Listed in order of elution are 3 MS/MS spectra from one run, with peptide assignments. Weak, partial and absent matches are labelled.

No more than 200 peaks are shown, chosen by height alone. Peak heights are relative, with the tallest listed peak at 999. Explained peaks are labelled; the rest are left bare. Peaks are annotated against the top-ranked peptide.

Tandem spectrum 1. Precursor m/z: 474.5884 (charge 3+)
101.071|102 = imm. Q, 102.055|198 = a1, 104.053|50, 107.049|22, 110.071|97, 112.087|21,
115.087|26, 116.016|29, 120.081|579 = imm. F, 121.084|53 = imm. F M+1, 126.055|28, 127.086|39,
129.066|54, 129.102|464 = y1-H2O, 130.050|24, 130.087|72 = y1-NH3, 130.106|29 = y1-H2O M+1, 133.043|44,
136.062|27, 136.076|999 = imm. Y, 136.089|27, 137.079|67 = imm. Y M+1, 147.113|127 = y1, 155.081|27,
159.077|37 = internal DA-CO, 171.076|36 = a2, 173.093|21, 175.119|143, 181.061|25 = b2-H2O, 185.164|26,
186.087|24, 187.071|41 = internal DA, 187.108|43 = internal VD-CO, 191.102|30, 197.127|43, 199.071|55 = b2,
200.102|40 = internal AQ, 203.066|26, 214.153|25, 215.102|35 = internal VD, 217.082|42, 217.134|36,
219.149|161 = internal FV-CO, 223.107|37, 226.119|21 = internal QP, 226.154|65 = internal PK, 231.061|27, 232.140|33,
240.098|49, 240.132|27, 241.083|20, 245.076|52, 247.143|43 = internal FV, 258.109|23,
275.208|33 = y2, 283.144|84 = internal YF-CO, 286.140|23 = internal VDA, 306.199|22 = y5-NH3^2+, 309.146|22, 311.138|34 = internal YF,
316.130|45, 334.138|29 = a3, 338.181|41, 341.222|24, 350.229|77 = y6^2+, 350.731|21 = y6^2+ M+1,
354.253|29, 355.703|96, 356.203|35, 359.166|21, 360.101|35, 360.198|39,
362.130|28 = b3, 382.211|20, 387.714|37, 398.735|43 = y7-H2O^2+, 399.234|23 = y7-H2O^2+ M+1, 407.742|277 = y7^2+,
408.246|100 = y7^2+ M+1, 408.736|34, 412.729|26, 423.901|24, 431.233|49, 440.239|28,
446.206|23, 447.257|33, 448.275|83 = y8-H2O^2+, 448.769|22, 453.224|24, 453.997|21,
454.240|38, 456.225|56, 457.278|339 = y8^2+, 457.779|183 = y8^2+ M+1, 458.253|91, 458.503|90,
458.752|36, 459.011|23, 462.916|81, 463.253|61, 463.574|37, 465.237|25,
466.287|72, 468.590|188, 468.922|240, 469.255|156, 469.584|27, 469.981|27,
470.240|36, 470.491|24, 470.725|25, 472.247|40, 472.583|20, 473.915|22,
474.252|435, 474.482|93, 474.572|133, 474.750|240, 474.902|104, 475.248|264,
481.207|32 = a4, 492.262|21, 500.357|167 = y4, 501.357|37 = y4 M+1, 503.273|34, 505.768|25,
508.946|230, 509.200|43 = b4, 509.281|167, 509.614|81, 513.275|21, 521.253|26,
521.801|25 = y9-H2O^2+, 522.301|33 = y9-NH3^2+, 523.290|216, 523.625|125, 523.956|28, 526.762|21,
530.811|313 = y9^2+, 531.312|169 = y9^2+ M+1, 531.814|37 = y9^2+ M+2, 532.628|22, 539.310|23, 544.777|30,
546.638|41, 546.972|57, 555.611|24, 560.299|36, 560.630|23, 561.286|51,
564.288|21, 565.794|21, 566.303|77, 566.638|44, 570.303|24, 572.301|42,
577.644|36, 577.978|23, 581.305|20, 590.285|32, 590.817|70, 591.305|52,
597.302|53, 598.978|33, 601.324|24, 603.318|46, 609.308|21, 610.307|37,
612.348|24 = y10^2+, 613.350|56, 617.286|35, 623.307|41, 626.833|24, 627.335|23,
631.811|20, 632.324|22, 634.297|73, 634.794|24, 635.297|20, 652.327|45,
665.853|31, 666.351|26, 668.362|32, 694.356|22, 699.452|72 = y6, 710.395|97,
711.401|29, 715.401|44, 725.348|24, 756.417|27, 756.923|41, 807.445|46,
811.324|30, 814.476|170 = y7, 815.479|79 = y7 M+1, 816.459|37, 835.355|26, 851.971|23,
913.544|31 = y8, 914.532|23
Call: ES(-18.01)YFVDAQPKKK [about even]; else E(-18.01)SYFVDAQPKKK [less likely]
Same sequence; the site is what is uncertain.
Observed mass: 1420.743 Da

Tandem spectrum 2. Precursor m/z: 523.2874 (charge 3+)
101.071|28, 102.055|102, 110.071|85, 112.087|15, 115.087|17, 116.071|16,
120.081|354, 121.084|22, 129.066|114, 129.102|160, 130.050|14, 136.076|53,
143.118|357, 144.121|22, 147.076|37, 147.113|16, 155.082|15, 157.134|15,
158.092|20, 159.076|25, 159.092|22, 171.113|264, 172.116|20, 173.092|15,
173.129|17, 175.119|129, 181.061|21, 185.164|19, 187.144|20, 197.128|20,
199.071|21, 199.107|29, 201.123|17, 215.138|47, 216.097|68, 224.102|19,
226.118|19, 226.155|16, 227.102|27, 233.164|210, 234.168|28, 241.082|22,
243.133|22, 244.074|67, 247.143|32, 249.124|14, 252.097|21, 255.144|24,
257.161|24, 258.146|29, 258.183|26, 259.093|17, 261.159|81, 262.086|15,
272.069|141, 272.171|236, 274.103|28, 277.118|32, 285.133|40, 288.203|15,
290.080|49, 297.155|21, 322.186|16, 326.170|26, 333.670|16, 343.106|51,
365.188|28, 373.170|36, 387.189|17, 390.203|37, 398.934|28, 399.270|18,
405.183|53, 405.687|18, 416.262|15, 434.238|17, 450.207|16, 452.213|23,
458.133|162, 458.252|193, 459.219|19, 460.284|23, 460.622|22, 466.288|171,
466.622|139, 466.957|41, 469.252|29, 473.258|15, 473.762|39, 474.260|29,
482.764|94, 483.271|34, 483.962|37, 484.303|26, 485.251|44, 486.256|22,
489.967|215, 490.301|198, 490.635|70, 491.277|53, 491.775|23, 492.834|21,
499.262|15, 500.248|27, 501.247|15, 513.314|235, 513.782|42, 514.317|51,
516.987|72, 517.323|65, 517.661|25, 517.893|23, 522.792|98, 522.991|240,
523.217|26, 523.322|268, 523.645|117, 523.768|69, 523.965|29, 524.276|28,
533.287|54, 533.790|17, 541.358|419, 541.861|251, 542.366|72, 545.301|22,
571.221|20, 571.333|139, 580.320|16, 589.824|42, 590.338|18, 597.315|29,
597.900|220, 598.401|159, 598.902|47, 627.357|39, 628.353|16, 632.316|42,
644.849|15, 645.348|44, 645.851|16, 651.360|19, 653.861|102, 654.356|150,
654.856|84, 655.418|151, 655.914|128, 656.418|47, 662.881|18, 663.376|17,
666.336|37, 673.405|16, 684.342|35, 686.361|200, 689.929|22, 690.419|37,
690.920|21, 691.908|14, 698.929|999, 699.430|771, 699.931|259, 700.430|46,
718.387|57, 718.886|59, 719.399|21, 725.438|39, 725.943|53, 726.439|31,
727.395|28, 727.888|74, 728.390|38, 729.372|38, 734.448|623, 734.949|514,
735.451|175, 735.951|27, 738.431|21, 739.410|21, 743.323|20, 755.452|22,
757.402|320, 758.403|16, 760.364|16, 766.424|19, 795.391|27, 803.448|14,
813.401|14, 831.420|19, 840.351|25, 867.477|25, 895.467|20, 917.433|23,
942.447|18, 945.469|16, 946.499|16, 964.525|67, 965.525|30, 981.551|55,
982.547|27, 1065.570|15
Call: unassigned
Observed mass: 1566.840 Da

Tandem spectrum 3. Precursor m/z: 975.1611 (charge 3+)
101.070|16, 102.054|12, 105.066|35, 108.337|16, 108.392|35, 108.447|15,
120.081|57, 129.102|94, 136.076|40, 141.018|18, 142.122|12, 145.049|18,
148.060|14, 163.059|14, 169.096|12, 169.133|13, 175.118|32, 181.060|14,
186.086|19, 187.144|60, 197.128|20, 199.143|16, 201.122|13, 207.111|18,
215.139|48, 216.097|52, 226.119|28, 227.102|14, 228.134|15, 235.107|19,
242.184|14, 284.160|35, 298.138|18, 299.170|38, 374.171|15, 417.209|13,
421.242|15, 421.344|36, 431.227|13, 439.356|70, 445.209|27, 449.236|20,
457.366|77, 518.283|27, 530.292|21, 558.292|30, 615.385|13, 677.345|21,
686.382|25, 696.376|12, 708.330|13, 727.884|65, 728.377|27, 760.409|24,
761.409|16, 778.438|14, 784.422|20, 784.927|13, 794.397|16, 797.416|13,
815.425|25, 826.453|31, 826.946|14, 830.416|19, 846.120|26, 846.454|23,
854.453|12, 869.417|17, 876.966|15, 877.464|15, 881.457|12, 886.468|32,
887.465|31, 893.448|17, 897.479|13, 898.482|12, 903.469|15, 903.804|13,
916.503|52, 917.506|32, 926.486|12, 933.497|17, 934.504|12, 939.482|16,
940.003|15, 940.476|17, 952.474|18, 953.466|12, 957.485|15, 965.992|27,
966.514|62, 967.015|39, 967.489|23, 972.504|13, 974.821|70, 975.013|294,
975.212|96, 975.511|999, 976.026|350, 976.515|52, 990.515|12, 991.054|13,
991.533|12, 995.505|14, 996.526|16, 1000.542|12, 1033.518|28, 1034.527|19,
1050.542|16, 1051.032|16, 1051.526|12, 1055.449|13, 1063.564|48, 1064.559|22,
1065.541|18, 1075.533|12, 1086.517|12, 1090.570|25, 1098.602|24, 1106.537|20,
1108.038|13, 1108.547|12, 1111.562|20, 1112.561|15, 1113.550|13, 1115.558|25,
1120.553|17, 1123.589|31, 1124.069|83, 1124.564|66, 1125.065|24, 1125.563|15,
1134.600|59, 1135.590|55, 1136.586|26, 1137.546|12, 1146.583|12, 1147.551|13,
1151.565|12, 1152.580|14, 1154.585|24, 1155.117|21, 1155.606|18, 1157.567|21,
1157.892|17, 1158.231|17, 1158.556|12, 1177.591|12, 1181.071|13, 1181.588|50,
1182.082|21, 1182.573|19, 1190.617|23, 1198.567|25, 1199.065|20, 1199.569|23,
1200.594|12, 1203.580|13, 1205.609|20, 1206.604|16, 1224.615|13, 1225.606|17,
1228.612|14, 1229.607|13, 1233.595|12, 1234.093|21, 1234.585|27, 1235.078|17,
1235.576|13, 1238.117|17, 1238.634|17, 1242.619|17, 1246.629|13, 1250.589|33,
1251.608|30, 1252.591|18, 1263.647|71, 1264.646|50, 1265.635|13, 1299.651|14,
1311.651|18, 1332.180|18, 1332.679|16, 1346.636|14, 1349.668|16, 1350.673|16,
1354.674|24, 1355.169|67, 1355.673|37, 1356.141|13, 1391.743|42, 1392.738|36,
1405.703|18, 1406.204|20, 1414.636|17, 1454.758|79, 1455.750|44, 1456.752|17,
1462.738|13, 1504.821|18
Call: unassigned
Observed mass: 2922.461 Da

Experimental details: Metaproteomic survey of 17 fermented foods, each analysed in triplicate, to measure how much microbial protein contributes to the food proteome. This subset holds three tempeh runs. Conditions of this sample: material: tempeh; extract: SDS lysate, S-Trap tryptic peptides. Enzyme: trypsin. Acquired on Orbitrap Exploris 480 with HCD.